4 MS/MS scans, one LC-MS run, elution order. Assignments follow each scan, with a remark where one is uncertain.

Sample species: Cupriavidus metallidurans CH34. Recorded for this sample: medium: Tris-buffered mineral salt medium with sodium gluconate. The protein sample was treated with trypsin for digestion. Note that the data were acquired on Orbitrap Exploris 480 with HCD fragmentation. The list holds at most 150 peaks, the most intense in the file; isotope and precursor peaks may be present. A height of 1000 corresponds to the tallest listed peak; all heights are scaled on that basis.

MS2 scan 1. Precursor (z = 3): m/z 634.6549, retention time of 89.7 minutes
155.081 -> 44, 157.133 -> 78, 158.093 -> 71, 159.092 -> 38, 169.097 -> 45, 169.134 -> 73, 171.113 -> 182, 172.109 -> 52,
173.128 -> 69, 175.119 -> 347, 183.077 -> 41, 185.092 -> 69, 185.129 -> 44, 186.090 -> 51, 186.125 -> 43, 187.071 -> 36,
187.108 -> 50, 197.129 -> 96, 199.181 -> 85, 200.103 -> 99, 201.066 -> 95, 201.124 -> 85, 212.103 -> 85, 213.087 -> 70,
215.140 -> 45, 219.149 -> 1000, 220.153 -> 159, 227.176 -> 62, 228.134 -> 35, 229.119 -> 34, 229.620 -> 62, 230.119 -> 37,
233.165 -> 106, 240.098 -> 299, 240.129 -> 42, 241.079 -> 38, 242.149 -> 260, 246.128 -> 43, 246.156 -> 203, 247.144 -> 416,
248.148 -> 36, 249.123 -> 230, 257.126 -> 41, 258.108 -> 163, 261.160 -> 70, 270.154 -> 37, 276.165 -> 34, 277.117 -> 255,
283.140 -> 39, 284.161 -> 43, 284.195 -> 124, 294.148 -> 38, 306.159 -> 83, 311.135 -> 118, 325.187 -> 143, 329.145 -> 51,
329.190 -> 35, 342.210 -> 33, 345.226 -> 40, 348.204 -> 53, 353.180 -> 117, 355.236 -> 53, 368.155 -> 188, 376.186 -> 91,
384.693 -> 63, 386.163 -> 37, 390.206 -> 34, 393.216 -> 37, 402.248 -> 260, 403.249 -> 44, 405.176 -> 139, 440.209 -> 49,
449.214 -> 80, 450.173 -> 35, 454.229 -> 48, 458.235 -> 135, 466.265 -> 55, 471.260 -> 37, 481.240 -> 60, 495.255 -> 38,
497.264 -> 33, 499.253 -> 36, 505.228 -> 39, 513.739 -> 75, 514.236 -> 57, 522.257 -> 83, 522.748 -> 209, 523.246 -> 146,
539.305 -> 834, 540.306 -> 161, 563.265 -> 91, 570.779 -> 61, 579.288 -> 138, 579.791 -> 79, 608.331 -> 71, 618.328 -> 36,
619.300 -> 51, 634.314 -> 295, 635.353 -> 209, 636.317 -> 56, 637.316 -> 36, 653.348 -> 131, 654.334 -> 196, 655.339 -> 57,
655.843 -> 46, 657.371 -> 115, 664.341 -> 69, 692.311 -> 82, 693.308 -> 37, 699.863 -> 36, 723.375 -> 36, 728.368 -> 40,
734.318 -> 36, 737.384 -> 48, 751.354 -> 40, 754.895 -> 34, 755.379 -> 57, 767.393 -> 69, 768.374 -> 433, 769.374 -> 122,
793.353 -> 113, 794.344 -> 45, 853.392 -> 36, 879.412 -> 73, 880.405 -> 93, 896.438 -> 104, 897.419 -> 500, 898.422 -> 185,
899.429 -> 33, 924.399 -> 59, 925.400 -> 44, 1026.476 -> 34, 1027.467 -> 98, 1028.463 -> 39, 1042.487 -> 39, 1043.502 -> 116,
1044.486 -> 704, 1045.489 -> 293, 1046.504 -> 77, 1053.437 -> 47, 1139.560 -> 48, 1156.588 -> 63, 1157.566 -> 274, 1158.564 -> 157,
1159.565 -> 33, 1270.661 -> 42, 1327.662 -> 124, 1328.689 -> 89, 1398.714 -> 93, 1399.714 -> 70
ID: VFEQAGLLFEN[Deamidated]NHGVAR
Chance of being right: 60%
Other possibilities: VFEQAGLLFENN[Deamidated]HGVAR (prob. 40%)
Too few site-determining ions to place the modification firmly.
Measured neutral mass: 1900.943 Da
Peak annotations for the leading candidate: 219.149 = a2, 539.305 = y5, 1044.486 = y9, 897.419 = y8, 768.374 = y7, 247.144 = b2, 175.119 = y1, 240.098 = int(EQ-H2O), 1045.489 = y9 isotope, 1157.566 = y10, 242.149 = int(AGL), 402.248 = y4, 277.117 = int(FE), 249.123 = int(FE-CO), 522.748 = y9²⁺, 246.156 = y2, 898.422 = y8 isotope, 171.113 = int(GL), 258.108 = int(EQ), 540.306 = y5 isotope, 220.153 = a2 isotope, 1158.564 = y10 isotope, 523.246 = y9²⁺ isotope, 405.176 = int(FEQ), 579.288 = y10²⁺, 653.348 = y6, 284.195 = int(GLL), 1327.662 = y12, 769.374 = y7 isotope, 311.135 = int(EQA-H2O), 233.165 = int(LF-CO), 200.103 = int(QA), 1027.467 = y9-NH3, 1398.714 = y13, 376.186 = b3, 199.181 = int(LL-CO), 449.214 = y8²⁺, 579.791 = y10²⁺ isotope, 513.739 = y9-H2O²⁺, 879.412 = y8-H2O, 158.093 = y1-NH3, 261.160 = int(LF), 1399.714 = y13 isotope, 664.341 = y12²⁺, 384.693 = y7²⁺, 227.176 = int(LL), 570.779 = y10-NH3²⁺, 514.236 = y9-H2O²⁺ isotope, 755.379 = y14-NH3²⁺, 636.317 = y6-NH3, 355.236 = int(AGLL), 172.109 = int(QA-CO), 329.145 = int(EQA), 440.209 = y8-H2O²⁺, 1139.560 = y10-H2O, 403.249 = y4 isotope, 1270.661 = y11, 257.126 = int(QAG), 728.368 = b7-NH3, 345.226 = y3, 751.354 = y7-NH3, 1028.463 = y9-NH3 isotope, 505.228 = int(LFEN[Deamidated]), 270.154 = y5²⁺, 248.148 = b2 isotope, 637.316 = y6-NH3 isotope, 699.863 = y13²⁺, 228.134 = int(GVA), 754.895 = y14-H2O²⁺, 1026.476 = y9-H2O, 899.429 = y8 2nd isotope, 1159.565 = y10 2nd isotope

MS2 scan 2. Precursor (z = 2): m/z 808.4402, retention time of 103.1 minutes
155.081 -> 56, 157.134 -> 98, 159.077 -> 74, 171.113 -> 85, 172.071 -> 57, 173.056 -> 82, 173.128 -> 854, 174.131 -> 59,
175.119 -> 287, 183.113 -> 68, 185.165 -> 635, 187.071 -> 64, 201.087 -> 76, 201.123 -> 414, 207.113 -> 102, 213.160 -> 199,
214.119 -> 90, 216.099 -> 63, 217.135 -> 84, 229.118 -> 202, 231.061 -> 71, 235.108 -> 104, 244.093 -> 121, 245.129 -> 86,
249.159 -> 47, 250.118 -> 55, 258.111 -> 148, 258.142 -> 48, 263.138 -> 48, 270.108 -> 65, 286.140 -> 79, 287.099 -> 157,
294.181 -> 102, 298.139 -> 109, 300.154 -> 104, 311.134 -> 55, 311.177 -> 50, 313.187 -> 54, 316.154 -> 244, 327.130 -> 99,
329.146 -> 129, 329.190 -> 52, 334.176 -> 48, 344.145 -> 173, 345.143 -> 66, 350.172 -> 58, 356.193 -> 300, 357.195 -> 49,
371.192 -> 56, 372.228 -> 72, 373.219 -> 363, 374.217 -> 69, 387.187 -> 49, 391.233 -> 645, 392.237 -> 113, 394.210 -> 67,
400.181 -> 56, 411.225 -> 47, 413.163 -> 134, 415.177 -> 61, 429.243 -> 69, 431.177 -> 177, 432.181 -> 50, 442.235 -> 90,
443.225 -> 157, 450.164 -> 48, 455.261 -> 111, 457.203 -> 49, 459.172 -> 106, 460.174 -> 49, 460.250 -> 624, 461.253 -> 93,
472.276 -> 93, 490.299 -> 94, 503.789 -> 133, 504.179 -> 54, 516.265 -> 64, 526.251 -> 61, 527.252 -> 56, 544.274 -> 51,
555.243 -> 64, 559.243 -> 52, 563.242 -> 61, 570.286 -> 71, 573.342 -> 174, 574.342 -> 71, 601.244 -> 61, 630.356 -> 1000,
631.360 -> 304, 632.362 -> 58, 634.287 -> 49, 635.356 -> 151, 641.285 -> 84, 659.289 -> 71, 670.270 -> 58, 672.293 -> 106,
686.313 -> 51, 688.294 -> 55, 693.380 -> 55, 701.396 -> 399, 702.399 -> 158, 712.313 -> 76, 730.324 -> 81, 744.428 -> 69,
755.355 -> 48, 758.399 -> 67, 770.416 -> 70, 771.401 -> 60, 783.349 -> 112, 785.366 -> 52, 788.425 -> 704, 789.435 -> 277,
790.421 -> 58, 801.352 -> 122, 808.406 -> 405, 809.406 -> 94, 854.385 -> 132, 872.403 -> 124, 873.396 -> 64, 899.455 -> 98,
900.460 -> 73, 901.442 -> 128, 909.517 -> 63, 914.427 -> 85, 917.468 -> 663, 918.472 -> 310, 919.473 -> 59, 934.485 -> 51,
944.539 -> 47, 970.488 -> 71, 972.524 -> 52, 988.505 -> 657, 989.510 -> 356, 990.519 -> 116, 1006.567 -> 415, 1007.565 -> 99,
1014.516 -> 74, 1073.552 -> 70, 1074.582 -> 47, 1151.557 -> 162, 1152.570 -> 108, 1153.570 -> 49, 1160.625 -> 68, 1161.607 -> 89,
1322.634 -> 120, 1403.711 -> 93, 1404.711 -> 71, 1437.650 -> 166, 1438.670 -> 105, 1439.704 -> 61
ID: VIN[Deamidated]GATDVNQLVPFK
Chance of being right: 25%
Other possibilities: VINGATDVN[Deamidated]QLVPFK (prob. 10%); none of these (prob. 65%)
Too few site-determining ions to place the modification firmly.
Measured neutral mass: 1614.866 Da
Peak annotations for the leading candidate: 391.233 = y3, 185.165 = a2, 213.160 = b2, 392.237 = y3 isotope, 294.181 = y2, 490.299 = y4, 1403.711 = y13, 1404.711 = y13 isotope, 1160.625 = y10

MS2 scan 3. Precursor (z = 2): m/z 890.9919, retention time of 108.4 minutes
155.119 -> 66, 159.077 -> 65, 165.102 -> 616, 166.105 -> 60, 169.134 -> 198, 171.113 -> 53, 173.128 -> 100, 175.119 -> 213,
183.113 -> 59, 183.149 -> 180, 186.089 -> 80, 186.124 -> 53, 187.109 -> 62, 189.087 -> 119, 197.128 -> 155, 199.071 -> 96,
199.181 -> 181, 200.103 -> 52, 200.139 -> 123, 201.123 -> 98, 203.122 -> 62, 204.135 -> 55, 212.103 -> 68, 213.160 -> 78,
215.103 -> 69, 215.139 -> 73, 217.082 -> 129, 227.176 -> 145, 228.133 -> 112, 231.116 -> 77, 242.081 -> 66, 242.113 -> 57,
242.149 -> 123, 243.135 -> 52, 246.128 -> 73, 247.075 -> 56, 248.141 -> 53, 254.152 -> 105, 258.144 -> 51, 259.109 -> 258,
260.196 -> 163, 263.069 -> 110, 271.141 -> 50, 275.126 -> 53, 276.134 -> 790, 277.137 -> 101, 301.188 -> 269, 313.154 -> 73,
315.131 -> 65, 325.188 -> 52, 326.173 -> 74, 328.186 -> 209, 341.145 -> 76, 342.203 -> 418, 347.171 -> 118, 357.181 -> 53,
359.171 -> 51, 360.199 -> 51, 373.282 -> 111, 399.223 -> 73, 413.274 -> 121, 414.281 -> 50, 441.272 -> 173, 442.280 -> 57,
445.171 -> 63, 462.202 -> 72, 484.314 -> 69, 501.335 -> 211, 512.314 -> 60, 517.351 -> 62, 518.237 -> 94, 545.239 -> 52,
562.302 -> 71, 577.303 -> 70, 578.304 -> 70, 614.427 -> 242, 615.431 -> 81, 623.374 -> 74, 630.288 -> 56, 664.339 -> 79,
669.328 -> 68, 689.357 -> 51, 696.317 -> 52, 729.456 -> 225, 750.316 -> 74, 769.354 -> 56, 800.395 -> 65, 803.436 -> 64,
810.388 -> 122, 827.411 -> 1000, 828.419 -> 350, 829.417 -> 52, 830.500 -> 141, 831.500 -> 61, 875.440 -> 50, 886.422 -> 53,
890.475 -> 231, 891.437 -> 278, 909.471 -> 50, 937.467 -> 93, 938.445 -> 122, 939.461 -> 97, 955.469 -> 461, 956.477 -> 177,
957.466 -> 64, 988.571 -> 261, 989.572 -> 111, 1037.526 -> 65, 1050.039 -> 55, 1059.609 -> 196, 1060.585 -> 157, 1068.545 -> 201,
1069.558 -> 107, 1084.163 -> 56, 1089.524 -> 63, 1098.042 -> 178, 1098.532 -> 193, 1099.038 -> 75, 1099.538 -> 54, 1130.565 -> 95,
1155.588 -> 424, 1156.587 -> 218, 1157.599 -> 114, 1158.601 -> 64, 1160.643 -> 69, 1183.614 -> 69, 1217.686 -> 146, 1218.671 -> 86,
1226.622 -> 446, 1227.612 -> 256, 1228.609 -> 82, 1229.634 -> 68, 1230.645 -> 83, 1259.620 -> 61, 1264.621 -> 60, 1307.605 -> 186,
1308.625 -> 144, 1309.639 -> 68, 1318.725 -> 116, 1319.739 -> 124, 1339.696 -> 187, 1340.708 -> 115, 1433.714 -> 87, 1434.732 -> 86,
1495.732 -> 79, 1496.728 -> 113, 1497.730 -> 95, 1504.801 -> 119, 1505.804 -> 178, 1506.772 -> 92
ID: LLDVLASIQPGGNAAANR picked at isotope +1
Chance of being right: 99%
Mods: none
Calculated monoisotopic mass: 1778.9639 Da
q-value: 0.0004
Measured neutral mass: 1779.969 Da (M+1 peak)
Order taken from the database: P10-A15, A16-N17
Peak annotations: 827.411 = y9, 955.469 = y10, 1226.622 = y13, 1155.588 = y12, 342.203 = b3, 828.419 = y9 isotope, 1156.587 = y12 isotope, 175.119 = y1, 328.186 = int(LDV), 1068.545 = y11, 1339.696 = y14, 199.181 = a2, 956.477 = y10 isotope, 441.272 = b4, 227.176 = b2, 810.388 = y9-NH3, 938.445 = y10-NH3, 413.274 = a4, 1340.708 = y14 isotope, 1157.599 = y12 2nd isotope, 1069.558 = y11 isotope, 399.223 = int(DVLA), 212.103 = int(PGG), 1158.601 = y12 3rd isotope, 829.417 = y9 2nd isotope, 360.199 = y3, 414.281 = a4 isotope

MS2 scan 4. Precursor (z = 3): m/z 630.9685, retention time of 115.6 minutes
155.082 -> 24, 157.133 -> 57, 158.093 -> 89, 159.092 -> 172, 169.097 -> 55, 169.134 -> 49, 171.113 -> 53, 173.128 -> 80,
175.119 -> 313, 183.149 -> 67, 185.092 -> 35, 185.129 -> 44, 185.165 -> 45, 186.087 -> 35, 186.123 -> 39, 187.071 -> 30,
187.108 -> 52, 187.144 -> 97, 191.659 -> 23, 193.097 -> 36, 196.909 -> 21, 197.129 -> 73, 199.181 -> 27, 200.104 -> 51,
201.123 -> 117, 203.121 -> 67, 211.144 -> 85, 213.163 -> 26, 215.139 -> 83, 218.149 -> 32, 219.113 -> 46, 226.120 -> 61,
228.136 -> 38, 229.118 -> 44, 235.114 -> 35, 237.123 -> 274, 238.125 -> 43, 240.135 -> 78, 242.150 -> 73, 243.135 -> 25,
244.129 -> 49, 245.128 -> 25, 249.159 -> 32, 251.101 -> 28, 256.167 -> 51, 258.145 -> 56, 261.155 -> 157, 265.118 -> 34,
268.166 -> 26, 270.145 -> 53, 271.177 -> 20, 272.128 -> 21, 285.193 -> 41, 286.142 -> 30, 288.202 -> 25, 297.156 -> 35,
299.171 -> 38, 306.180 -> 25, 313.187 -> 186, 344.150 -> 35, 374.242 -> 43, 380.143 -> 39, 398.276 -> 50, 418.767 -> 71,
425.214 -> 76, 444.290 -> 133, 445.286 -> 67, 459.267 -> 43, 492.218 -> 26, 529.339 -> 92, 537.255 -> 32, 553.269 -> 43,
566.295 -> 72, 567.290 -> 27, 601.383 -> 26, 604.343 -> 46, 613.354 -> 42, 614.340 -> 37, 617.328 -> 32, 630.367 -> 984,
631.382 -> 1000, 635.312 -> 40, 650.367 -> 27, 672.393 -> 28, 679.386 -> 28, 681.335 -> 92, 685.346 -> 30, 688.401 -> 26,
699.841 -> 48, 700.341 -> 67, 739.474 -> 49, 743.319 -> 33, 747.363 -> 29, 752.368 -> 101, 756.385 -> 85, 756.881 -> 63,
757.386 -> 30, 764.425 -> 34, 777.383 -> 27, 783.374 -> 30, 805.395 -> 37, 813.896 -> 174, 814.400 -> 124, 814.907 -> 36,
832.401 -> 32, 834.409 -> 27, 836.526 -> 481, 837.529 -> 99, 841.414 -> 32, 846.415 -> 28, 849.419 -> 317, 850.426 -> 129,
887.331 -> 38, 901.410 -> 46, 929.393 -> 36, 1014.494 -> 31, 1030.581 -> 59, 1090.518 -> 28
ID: TYDIEVWIPAQNTYR plus a sodium ion in place of a proton (+21.982 Da), site not determined
Chance of being right: 90%
Measured neutral mass: 1889.884 Da
Peak annotations: 849.419 = y7, 175.119 = y1, 237.123 = a2, 813.896 = y13²⁺, 159.092 = W immonium, 850.426 = y7 isotope, 814.400 = y13²⁺ isotope, 752.368 = y6, 681.335 = y5, 158.093 = y1-NH3, 756.385 = y12²⁺, 425.214 = y7²⁺, 700.341 = y11²⁺ isotope, 756.881 = y12²⁺ isotope, 699.841 = y11²⁺, 901.410 = a7, 553.269 = y4, 238.125 = a2 isotope, 380.143 = b3, 929.393 = b7, 814.907 = y13²⁺ 2nd isotope, 297.156 = int(PAQ), 265.118 = b2, 743.319 = b6, 832.401 = y7-NH3, 757.386 = y12²⁺ 2nd isotope